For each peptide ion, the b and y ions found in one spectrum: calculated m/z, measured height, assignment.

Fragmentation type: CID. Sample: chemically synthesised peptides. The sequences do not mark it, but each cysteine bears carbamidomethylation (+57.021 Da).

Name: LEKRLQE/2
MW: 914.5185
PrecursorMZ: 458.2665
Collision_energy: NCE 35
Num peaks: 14
148.060 3 y1
243.134 28 b2
276.119 2 y2
337.203 100 y5 2+
371.229 2 b3
384.740 18 b6 2+
389.203 3 y3
401.725 27 y6 2+
527.330 7 b4
545.304 19 y4
640.414 8 b5
673.399 62 y5
768.473 6 b6
802.442 8 y6

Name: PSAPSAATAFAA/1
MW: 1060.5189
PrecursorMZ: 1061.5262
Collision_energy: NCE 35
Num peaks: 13
353.182 1 b4
440.214 4 b5
511.251 5 b6
551.282 2 y6
582.288 15 b7
622.320 2 y7
683.336 10 b8
754.373 36 b9
806.404 39 y9
877.441 19 y10
901.441 67 b10
964.473 1 y11
972.479 100 b11

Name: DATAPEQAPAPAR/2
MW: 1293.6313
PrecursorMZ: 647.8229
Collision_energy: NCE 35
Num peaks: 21
288.119 6 b3
343.209 8 y3
355.701 2 y7 2+
359.156 11 b4
414.246 2 y4
456.209 2 b5
468.749 38 y9 2+
504.267 17 y10 2+
511.299 30 y5
554.791 18 y11 2+
582.336 13 y6
585.251 5 b6
590.309 4 y12 2+
710.394 4 y7
713.310 6 b7
784.347 17 b8
839.437 3 y8
936.490 100 y9
952.437 7 b10
1007.527 8 y10
1120.527 3 b12

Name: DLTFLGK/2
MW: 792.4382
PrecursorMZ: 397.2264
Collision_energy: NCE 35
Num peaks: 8
204.134 9 y2
229.118 24 b2
317.218 6 y3
330.166 9 b3
339.713 1 y6 2+
464.287 21 y4
565.334 100 y5
590.318 4 b5

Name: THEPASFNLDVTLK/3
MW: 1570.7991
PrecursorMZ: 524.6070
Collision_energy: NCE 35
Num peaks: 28
239.114 2 b2
260.197 4 y2
268.627 2 b5 2+
312.143 7 b6 2+
344.716 12 y6 2+
361.245 15 y3
368.156 6 b3
385.677 38 b7 2+
401.737 39 y7 2+
442.698 45 b8 2+
460.313 20 y4
465.209 3 b4
475.271 30 y8 2+
499.241 60 b9 2+
536.246 18 b5
556.754 15 b10 2+
575.340 100 y5
602.832 1 y11 2+
606.288 17 b11 2+
623.278 30 b6
656.812 9 b12 2+
667.354 1 y12 2+
688.424 57 y6
713.354 8 b13 2+
770.347 25 b7
802.467 68 y7
884.390 12 b8
949.535 3 y8

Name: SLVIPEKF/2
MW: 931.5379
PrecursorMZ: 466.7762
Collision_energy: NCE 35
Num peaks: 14
166.086 4 y1
201.123 34 b2
260.642 1 y4 2+
294.181 3 y2
300.192 51 b3
366.718 8 y6 2+
384.237 2 b7 2+
413.276 53 b4
423.224 2 y3
520.277 100 y4
633.361 53 y5
639.371 2 b6
732.429 74 y6
767.466 6 b7

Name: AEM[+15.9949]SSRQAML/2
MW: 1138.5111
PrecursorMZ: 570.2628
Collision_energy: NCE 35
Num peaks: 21
201.087 1 b2
263.142 9 y2
334.180 1 y3
348.122 2 b3
396.705 2 y7 2+
403.677 2 b7 2+
435.154 1 b4
439.195 18 b8 2+
462.238 4 y4
470.223 7 y8 2+
504.716 100 b9 2+
522.186 6 b5
534.744 1 y9 2+
618.339 3 y5
678.288 4 b6
705.371 2 y6
792.403 6 y7
806.346 5 b7
877.383 25 b8
939.439 3 y8
1008.424 4 b9

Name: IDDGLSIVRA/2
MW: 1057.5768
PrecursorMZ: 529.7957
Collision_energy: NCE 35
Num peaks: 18
229.118 12 b2
246.156 13 y2
344.145 8 b3
345.224 24 y3
401.167 18 b4
415.740 2 y8 2+
458.309 26 y4
473.254 3 y9 2+
485.272 44 b9 2+
514.251 33 b5
545.341 100 y5
601.283 5 b6
658.425 9 y6
714.367 9 b7
715.446 15 y7
813.435 6 b8
830.473 46 y8
945.500 11 y9

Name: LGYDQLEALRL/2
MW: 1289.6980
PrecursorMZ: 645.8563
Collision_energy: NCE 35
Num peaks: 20
288.203 32 y2
334.176 3 b3
401.287 16 y3
421.758 1 y7 2+
449.203 17 b4
472.324 42 y4
560.803 15 y9 2+
577.262 10 b5
580.309 100 b10 2+
589.314 4 y10 2+
601.367 54 y5
690.346 11 b6
714.451 37 y6
819.388 13 b7
842.509 25 y7
890.425 10 b8
957.536 25 y8
1003.509 24 b9
1120.600 5 y9
1177.621 7 y10

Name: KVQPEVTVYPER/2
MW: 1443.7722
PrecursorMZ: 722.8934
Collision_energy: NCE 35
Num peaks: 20
228.171 2 b2
356.229 8 b3
401.214 11 y3
545.282 6 y9 2+
564.278 19 y4
582.325 3 b5
609.312 3 y10 2+
658.846 3 y11 2+
663.346 8 y5
681.393 6 b6
764.394 19 y6
782.441 1 b7
863.462 10 y7
881.509 5 b8
992.505 4 y8
1044.572 6 b9
1089.557 100 y9
1217.616 15 y10
1270.668 4 b11
1316.684 11 y11

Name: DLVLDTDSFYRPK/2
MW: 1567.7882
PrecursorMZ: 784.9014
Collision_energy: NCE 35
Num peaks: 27
229.118 13 b2
244.166 18 y2
328.187 36 b3
400.267 18 y3
441.271 8 b4
507.256 15 y8 2+
556.298 10 b5
563.330 23 y4
564.770 18 y9 2+
621.312 41 y10 2+
657.345 15 b6
663.322 5 b11 2+
670.846 79 y11 2+
710.398 21 y5
711.849 13 b12 2+
727.388 74 y12 2+
772.372 8 b7
797.430 64 y6
859.404 5 b8
912.457 33 y7
1006.473 5 b9
1013.505 74 y8
1128.532 100 y9
1169.536 5 b10
1241.616 54 y10
1325.637 41 b11
1340.684 5 y11

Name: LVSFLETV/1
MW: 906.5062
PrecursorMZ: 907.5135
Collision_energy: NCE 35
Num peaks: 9
300.192 1 b3
348.177 15 y3
447.260 10 b4
461.261 20 y4
560.344 54 b5
608.329 11 y5
689.387 79 b6
695.361 23 y6
790.435 100 b7